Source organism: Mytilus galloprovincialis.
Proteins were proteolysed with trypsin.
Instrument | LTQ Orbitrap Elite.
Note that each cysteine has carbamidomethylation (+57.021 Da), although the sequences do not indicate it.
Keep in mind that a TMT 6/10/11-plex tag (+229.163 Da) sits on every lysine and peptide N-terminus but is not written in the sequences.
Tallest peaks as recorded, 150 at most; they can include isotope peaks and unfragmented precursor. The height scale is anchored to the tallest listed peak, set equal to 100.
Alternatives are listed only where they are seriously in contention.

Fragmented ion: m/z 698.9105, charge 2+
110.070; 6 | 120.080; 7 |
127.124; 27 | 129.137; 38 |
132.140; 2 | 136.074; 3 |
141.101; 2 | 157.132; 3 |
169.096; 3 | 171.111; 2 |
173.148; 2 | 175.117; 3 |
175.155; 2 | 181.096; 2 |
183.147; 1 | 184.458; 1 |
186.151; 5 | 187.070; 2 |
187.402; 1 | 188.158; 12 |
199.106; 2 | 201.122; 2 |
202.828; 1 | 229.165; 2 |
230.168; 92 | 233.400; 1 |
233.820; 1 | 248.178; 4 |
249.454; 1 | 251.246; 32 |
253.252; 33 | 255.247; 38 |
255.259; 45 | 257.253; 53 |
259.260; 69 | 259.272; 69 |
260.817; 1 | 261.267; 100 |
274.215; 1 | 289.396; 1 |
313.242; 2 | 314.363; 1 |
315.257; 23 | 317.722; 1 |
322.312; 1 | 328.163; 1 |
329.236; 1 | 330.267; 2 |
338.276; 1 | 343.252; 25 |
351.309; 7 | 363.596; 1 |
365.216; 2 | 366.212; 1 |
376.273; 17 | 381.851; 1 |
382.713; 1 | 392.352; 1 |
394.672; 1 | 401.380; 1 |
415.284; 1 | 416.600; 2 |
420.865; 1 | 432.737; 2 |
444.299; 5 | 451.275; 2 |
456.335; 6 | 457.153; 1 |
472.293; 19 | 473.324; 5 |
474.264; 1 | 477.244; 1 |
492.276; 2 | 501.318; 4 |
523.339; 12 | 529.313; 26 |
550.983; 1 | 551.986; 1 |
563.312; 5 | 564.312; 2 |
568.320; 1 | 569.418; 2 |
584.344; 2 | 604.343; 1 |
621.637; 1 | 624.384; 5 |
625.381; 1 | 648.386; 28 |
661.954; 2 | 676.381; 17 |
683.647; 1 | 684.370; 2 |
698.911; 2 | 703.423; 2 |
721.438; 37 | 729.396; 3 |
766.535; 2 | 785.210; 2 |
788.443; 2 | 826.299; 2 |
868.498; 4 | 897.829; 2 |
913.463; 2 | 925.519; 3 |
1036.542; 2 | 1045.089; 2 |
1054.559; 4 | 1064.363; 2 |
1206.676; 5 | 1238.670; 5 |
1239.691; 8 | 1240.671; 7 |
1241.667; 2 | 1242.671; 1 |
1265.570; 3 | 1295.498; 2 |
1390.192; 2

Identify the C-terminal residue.
Residue: lysine (K).

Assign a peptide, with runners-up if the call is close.
IEGFPTFK, confident

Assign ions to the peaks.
{"230.168": "whole tag", "129.137": "tag reporter", "721.438": "y4", "648.386": "a4", "127.124": "tag reporter", "529.313": "b3", "343.252": "b1", "315.257": "a1", "472.293": "b2", "676.381": "b4", "376.273": "y1", "523.339": "y2", "120.080": "immonium F", "624.384": "y3", "444.299": "a2", "1054.559": "y7", "868.498": "y5", "501.318": "a3", "925.519": "y6", "703.423": "y4-H2O", "698.911": "precursor++"}